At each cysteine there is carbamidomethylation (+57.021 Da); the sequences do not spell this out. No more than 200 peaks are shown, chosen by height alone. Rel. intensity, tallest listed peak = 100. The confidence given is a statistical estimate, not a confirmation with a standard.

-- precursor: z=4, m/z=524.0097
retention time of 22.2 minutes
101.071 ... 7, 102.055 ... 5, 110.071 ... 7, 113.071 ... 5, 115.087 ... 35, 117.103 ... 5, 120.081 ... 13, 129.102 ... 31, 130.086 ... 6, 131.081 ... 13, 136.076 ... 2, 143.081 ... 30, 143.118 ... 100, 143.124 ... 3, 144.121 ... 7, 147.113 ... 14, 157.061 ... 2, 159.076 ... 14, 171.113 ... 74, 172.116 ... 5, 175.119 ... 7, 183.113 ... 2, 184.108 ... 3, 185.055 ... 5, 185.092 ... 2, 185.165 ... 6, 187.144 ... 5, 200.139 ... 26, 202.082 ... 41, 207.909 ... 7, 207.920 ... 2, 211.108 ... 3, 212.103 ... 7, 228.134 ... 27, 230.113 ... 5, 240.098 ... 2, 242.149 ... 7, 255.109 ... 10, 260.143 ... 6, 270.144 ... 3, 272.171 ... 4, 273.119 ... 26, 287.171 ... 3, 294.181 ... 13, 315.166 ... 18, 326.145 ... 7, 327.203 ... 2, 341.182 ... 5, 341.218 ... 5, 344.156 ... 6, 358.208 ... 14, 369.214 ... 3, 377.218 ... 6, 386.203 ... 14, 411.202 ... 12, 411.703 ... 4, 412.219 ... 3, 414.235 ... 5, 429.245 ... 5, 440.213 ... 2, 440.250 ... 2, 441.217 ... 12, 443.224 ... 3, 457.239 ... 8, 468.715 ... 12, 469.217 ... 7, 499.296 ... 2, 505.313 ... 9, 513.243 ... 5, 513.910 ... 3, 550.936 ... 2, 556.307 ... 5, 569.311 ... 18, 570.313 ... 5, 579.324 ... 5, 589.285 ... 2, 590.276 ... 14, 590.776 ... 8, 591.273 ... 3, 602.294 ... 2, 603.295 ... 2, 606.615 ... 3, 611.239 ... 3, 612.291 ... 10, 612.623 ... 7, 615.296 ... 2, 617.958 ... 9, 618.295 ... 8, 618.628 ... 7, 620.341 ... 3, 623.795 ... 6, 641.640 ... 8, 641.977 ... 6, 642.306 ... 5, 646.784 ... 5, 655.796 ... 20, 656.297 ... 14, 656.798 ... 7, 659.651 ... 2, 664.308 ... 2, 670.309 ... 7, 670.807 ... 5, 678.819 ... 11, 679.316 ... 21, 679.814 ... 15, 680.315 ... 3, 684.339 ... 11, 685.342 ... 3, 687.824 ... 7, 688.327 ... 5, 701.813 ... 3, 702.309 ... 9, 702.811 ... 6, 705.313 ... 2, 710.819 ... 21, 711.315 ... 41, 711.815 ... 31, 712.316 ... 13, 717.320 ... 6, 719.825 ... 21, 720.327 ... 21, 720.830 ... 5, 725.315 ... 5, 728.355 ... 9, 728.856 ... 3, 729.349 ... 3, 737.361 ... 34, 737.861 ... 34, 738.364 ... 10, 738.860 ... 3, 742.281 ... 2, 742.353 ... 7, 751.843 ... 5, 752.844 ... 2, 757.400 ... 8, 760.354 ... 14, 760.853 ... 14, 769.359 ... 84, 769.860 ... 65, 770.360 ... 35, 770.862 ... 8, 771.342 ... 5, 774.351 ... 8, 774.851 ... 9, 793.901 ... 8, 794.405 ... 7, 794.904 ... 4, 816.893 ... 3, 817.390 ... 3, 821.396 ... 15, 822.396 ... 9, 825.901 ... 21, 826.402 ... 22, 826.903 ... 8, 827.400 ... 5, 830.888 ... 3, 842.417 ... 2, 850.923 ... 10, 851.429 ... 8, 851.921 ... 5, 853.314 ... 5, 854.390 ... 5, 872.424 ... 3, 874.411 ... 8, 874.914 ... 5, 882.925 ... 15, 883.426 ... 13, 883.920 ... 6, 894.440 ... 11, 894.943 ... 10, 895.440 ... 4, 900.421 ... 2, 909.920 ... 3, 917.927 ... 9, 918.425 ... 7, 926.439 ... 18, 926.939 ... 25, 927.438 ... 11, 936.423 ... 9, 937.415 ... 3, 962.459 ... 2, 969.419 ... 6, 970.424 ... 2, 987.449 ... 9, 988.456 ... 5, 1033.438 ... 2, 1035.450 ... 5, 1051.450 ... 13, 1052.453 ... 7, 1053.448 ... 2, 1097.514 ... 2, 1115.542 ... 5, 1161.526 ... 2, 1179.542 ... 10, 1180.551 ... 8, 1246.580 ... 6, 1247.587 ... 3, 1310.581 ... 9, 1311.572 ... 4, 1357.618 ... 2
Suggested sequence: VAASNIVQMKDDHDKM(+15.99)FK [near certain]
Calculated mass: 2092.0081 Da; Share of listed intensity explained: 82%; Bond coverage: 16 of 17; From protein: Proteasome subunit beta type-2 (PSMB2, P49721); Position in protein: 20-37; Precursor neutral mass: 2092.010 Da
Peak assignments: 101.071 is Imm-Q; 110.071 is Imm-H; 115.087 is internal AA-28; 120.081 is Imm-F; 129.102 is y1-18; 130.086 is y1-17; 131.081 is internal AS-28; 143.081 is internal AA; 143.118 is a2; 144.121 is a2 isotope; 147.113 is y1; 159.076 is internal AS; 171.113 is b2; 172.116 is b2 isotope; 200.139 is internal NI-28; 202.082 is internal SN; 212.103 is internal AAS-18; 228.134 is internal NI; 230.113 is internal AAS; 242.149 is b3; 255.109 is internal ASN-18; 260.143 is internal MK; 273.119 is internal ASN; 294.181 is y2; 315.166 is internal SNI; 327.203 is internal NIV; 341.218 is internal IVQ; 344.156 is internal AASN; 377.218 is y3-64; 386.203 is internal ASNI; 411.202 is y6(2+); 411.703 is y6(2+) isotope; 414.235 is internal SNIV; 441.217 is y3; 443.224 is b5; 468.715 is y7(2+); 469.217 is y7(2+) isotope; 505.313 is y4-64; 513.243 is y12(3+); 550.936 is y13(3+); 556.307 is b6; 569.311 is y4; 570.313 is y4 isotope; 590.276 is y9(2+); 590.776 is y9(2+) isotope; 591.273 is y9(2+) 2nd isotope; 617.958 is y15(3+); 618.295 is y15(3+) isotope; 618.628 is y15(3+) 2nd isotope; 620.341 is y5-64; 623.795 is y10-64(2+); 641.640 is y16(3+); 641.977 is y16(3+) isotope; 642.306 is y16(3+) 2nd isotope; 646.784 is y10-18(2+); 655.796 is y10(2+); 656.297 is y10(2+) isotope; 656.798 is y10(2+) 2nd isotope; 684.339 is y5; 685.342 is y5 isotope; 687.824 is y11-64(2+); 688.327 is y11-64(2+) isotope; 710.819 is y11-18(2+); 711.315 is y11-17(2+); 711.815 is y11-17(2+) isotope; 712.316 is y11-17(2+) 2nd isotope; 719.825 is y11(2+); 720.327 is y11(2+) isotope; 720.830 is y11(2+) 2nd isotope; 737.361 is y12-64(2+); 737.861 is y12-64(2+) isotope; 738.364 is y12-64(2+) 2nd isotope; 738.860 is y12-64(2+) 3rd isotope; 757.400 is y6-64; 760.354 is y12-18(2+); 760.853 is y12-18(2+) isotope; 769.359 is y12(2+); 769.860 is y12(2+) isotope; 770.360 is y12(2+) 2nd isotope; 770.862 is y12(2+) 3rd isotope; 793.901 is y13-64(2+); 794.405 is y13-64(2+) isotope; 794.904 is y13-64(2+) 2nd isotope; 816.893 is y13-18(2+); 817.390 is y13-17(2+); 821.396 is y6; 822.396 is y6 isotope; 825.901 is y13(2+); 826.402 is y13(2+) isotope; 826.903 is y13(2+) 2nd isotope; 827.400 is y13(2+) 3rd isotope; 850.923 is y14-64(2+); 851.429 is y14-64(2+) isotope; 872.424 is y7-64; 874.411 is y14-17(2+); 874.914 is y14-17(2+) isotope; 882.925 is y14(2+); 883.426 is y14(2+) isotope; 883.920 is y14(2+) 2nd isotope; 894.440 is y15-64(2+); 894.943 is y15-64(2+) isotope; 895.440 is y15-64(2+) 2nd isotope; 900.421 is b16(2+); 917.927 is y15-17(2+); 918.425 is y15-17(2+) isotope; 926.439 is y15(2+); 926.939 is y15(2+) isotope; 927.438 is y15(2+) 2nd isotope; 936.423 is y7; 987.449 is y8-64; 988.456 is y8-64 isotope; 1033.438 is y8-18; 1051.450 is y8; 1052.453 is y8 isotope; 1053.448 is y8 2nd isotope; 1115.542 is y9-64; 1161.526 is y9-18; 1179.542 is y9; 1180.551 is y9 isotope; 1246.580 is y10-64; 1247.587 is y10-64 isotope; 1310.581 is y10

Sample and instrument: Taxon: Homo sapiens. Sample conditions: material: right atrium biopsy; clinical group: mitral valve regurgitation; fraction: 7. Digestion: trypsin. For these measurements the instrument was Q Exactive and fragmentation was done by HCD.